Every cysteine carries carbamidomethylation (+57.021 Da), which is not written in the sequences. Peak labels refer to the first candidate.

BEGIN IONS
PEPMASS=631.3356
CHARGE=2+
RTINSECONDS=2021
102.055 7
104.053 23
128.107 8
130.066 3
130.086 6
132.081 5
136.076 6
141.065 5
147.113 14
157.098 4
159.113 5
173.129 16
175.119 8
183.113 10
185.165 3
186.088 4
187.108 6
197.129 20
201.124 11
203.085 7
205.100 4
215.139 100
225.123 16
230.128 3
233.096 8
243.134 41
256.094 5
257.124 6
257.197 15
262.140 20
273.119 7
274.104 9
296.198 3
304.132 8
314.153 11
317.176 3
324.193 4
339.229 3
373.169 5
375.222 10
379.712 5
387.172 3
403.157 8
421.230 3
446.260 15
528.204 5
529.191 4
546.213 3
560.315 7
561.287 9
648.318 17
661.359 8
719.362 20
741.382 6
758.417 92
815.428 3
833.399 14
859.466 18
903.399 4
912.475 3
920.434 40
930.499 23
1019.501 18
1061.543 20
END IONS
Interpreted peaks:
m/z 104.053: M immonium
m/z 173.129: a(2)
m/z 175.119: y(1)
m/z 183.113: b(2)-H2O
m/z 201.124: b(2)
m/z 273.119: int SNA
m/z 304.132: int TMA
m/z 314.153: b(3)-H2O
m/z 379.712: y(7)++
m/z 421.230: y(8)-H2O++
m/z 560.315: y(5)
m/z 661.359: y(6)
m/z 758.417: y(7)
m/z 815.428: b(8)
m/z 859.466: y(8)
m/z 930.499: y(9)
m/z 1061.543: y(10)
Shortlist:
  VTMATPTLSNAR [70%]
  VTMATPTISNAR [25%]
I/L variants: identical fragment masses.
Probable second peptide in the scan: ELVSNASDALDK [z=2] - y(1) 147.113, b(2) 243.134, y(2) 262.140, y(3) 375.222, y(4) 446.260, y(5) 561.287, y(6) 648.318, y(7) 719.362, y(8) 833.399, y(9) 920.434, y(10) 1019.501

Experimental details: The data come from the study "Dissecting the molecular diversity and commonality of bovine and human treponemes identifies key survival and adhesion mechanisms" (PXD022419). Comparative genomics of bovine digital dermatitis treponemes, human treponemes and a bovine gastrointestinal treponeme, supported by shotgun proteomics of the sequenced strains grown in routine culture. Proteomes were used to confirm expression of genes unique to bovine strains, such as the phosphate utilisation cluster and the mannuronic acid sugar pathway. The sample: organism: Treponema pedis; material: cell pellet. The digestion used trypsin. The instrument was Q Exactive.